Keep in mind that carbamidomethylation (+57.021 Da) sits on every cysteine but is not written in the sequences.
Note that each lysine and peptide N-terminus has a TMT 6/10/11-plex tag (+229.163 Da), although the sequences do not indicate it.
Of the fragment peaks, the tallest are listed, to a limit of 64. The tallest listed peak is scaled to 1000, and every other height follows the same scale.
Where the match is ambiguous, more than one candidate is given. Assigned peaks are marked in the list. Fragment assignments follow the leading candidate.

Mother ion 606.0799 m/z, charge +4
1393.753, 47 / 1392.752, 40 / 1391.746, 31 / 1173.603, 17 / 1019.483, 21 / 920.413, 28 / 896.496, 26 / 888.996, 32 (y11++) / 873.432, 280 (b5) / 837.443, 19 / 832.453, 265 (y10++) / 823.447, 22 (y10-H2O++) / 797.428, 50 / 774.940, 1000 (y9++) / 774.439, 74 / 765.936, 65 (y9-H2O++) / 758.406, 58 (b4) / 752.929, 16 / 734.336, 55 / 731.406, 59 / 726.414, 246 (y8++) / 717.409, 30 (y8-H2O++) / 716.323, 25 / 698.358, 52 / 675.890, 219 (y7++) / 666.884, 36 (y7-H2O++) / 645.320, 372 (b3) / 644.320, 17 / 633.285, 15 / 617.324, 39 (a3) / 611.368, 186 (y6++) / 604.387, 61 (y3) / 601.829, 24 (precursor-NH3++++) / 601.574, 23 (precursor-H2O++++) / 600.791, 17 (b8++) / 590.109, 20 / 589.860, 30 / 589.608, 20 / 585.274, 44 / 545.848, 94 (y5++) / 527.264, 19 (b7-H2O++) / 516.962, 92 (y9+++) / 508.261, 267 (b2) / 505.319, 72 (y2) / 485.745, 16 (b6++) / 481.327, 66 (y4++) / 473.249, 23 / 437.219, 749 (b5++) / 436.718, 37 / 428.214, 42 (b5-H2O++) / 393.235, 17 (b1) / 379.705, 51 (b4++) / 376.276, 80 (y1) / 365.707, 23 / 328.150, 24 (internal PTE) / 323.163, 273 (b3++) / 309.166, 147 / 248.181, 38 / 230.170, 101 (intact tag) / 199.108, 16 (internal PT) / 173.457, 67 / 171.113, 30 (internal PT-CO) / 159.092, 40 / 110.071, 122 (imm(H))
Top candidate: YDHLDPTEMEKVEK, 0.99
Calculated monoisotopic mass: 2420.2866 Da
Mass error: +1.6 ppm
Matched intensity: 83%
Cleavages seen: 13 of 13
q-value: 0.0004
Observed mass: 2420.290 Da
Residues the ladder does not order: none

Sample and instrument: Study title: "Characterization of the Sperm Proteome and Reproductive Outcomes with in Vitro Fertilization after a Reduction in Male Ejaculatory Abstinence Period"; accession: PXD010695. Material from Homo sapiens was analysed. Experimental condition: material: sperm from semen; clinical group: normal. The proteins underwent trypsin digestion. Peptides were fragmented with HCD and the spectra were recorded on Orbitrap Fusion.